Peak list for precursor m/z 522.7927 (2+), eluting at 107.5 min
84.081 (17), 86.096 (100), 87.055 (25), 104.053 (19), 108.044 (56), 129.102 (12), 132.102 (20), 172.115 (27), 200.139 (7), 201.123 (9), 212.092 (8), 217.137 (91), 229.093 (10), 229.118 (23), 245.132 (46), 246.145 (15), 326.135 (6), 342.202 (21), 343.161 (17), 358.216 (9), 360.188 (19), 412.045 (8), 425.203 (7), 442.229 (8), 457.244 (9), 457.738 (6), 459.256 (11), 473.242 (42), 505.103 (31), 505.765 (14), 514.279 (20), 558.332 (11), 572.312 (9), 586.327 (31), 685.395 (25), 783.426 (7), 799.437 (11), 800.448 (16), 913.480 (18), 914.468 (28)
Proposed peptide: MILDIVNNL
Certainty: 99%
Elemental formula: C46H81N11O14S | Intensity explained: 71% | Bond coverage: 7 of 8 | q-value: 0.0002 | Protein: Bridge-like lipid transfer protein family member 2 (BLTP2, Q14667) | Precursor neutral mass: 1043.571 Da
Marked peaks: 86.096 [imm(L/I)]; 87.055 [imm(N)]; 104.053 [imm(M)]; 132.102 [y1]; 217.137 [a2]; 229.093 [int. NN]; 229.118 [y2-NH3]; 245.132 [b2]; 246.145 [y2]; 342.202 [int. ILD]; 343.161 [y3-NH3]; 358.216 [b3]; 360.188 [y3]; 442.229 [y4-NH3]; 459.256 [y4]; 473.242 [b4]; 514.279 [p-NH3++]; 558.332 [a5]; 586.327 [b5]; 685.395 [b6]; 783.426 [y7-NH3]; 799.437 [b7]; 800.448 [y7]; 913.480 [b8]

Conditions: The sample derives from Homo sapiens. Sample details: run type: fraction series; strain: SK-N-MC expressing HLA-A*02:01; material: cells; health: Ewing sarcoma; treatment: interferon gamma; dose: 100 IU/mL; time: 24 h; extract: HLA class I peptides (bb7.2 immunoprecipitation); fraction: 6. Measurement was carried out with no protease digestion. Note that the data were acquired on Orbitrap Fusion with HCD fragmentation.